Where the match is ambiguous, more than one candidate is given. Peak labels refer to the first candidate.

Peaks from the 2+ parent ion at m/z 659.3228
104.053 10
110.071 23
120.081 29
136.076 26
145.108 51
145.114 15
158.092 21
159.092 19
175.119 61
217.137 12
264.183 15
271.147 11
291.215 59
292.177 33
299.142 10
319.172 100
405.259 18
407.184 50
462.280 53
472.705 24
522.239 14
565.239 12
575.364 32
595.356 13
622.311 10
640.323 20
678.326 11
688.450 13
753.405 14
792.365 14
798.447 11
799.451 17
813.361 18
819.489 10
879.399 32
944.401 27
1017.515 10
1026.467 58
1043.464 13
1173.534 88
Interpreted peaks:
m/z 319.172: y3
m/z 175.119: y1
m/z 1026.467: y9
m/z 145.108: intact tag
m/z 292.177: b1
m/z 879.399: y8
m/z 120.081: Imm-F
m/z 158.092: y1-NH3
m/z 640.323: b4
m/z 264.183: a1
m/z 792.365: y7
m/z 753.405: b5
m/z 565.239: y5
m/z 678.326: y6
m/z 104.053: Imm-M
m/z 622.311: b4-H2O
First choice: [+144.1021]-FFSNLMDSGR
Confidence in the match: confident
Molecular formula: C55[13C]3H88N15[15N]O17S | Calculated mass: 1316.6305 Da | Mass error: +0.4 ppm | Share of listed intensity explained: 46% | Cleavages seen: 7 of 9 | Protein's organism: Mus musculus | Order not shown by the fragments: M6-D7, S8-G9

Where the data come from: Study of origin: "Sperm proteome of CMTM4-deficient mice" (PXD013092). Organism: Mus musculus. Sample details: material: sperm; itraq mix: Cmtm4 knockout and wild type. Proteolytic enzyme: trypsin. The spectra were recorded on Q Exactive.